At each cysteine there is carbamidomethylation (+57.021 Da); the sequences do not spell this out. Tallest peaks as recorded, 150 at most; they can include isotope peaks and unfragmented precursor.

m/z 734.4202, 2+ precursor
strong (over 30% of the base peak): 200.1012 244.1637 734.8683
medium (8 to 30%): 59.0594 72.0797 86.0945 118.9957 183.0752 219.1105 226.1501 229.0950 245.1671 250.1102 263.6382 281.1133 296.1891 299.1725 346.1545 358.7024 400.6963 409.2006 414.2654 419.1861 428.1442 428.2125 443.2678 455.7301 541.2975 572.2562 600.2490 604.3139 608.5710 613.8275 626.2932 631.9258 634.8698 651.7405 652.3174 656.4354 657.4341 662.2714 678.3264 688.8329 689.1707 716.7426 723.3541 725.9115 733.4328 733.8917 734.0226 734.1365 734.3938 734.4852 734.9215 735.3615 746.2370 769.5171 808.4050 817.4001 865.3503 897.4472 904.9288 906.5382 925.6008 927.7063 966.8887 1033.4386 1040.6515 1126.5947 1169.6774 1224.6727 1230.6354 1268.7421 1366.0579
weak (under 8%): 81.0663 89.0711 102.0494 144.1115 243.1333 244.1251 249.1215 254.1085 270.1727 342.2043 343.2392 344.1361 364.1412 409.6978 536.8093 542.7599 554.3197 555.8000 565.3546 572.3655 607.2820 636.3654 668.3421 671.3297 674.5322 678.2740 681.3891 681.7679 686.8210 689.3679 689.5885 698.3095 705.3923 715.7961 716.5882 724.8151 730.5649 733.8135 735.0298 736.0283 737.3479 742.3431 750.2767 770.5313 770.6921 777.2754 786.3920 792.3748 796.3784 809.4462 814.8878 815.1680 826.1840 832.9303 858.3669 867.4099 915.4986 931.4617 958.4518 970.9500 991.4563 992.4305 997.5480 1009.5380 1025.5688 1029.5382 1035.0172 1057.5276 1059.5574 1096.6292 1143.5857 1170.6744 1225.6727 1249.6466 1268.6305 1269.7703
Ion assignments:
m/z 200.10: b2
m/z 244.16: y2
m/z 86.09: Imm-L/I
m/z 725.91: precursor-NH3^2
m/z 634.87: y12^2
m/z 656.44: y6
m/z 769.52: y7
m/z 299.17: b3
m/z 183.08: b2-NH3
m/z 72.08: Imm-V
m/z 428.21: b4
m/z 925.60: y9
m/z 1040.65: y10
m/z 1169.68: y11
m/z 600.25: b6
m/z 1224.67: b12
m/z 1268.74: y12
m/z 657.43: y6 iso1
m/z 1170.67: y11 iso1
m/z 343.24: y3
m/z 1225.67: b12 iso1
Best candidate: AQVEN[+0.9840]GVLTIVVPK 0.90
PTMs: deamidation on N5; Mass error: -5.9 ppm

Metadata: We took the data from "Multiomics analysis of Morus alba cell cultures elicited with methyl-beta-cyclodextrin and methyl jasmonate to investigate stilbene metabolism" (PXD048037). The sample was obtained from Morus alba. Sample conditions: material: suspension culture cells; extract: total protein, phenol extraction, tryptic digest. The peptides result from digestion with trypsin. MS2 spectra: CID, acquired on 6550 iFunnel Q-TOF LC/MS.